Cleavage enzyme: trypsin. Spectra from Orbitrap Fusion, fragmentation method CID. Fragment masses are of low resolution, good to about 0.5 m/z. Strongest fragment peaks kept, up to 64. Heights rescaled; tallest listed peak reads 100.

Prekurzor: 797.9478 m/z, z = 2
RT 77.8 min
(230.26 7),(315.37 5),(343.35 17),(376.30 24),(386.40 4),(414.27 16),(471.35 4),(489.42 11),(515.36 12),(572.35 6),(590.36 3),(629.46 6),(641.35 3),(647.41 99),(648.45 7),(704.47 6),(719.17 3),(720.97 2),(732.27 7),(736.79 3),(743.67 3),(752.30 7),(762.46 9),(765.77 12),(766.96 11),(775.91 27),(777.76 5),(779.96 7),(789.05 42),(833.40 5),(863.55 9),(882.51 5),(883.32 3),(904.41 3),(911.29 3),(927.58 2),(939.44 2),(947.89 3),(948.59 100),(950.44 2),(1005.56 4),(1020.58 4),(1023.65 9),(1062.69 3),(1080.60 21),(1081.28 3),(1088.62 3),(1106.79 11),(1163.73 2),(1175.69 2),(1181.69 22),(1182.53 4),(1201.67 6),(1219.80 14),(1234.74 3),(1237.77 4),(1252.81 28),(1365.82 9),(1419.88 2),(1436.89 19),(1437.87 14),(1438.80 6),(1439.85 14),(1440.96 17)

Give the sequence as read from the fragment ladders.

The neutral mass of the precursor (m/z 797.9478, 2+) is 1593.881 Da.

The y-ion series, read from the C-terminus, with a start of 19.018 (water plus a proton):
y1 376.30: +357.28 = K(+229.16)
y2 489.42: +113.12 = L/I
y3 590.36: +100.94 = T
y4 647.41: +57.05 = G
y5 762.46: +115.05 = D
y6 863.55: +101.09 = T
y7 1023.65: +160.10 = C(+57.02)
y8 1080.60: +56.95 = G
y9 1181.69: +101.09 = T
y10 1252.81: +71.12 = A
Between the last y ion and the whole peptide (MH+): 342.08 = L/I with the terminal +229.16

b ions read from the N-terminal end; the starting point is a proton (1.007):
b1 343.35: +342.34 = L/I with the terminal +229.16
b2 414.27: +70.92 = A
b3 515.36: +101.09 = T
b5 732.27: +216.91 = tentatively C(+57.02) + G, order unknown
b6 833.40: +101.13 = T
b7 948.59: +115.19 = D
b9 1106.79: +158.20 = tentatively A + S, or G + T, order unknown
b10 1219.80: +113.01 = L/I
Subtract the last b ion from the whole peptide (MH+, less water): 357.08 = K(+229.16)

For the matched peptide, (tmt)-LATGC(cam)TDGTIK(tmt), the calculated mass is 1593.880 Da. These steps cannot tell L from I.

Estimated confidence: 99%
Assignments:
315.37: a1
343.35: b1
376.30: y1
386.40: a2
414.27: b2
471.35: y2-H2O
489.42: y2
515.36: b3
590.36: y3
629.46: y4-H2O
647.41: y4
648.45: y4+i
704.47: a5
732.27: b5
762.46: y5
789.05: precursor-H2O²⁺
833.40: b6
863.55: y6
948.59: b7
1023.65: y7
1062.69: y8-H2O
1080.60: y8
1088.62: b9-H2O
1106.79: b9
1163.73: y9-H2O
1181.69: y9
1182.53: y9+i
1201.67: b10-H2O
1219.80: b10
1234.74: y10-H2O
1252.81: y10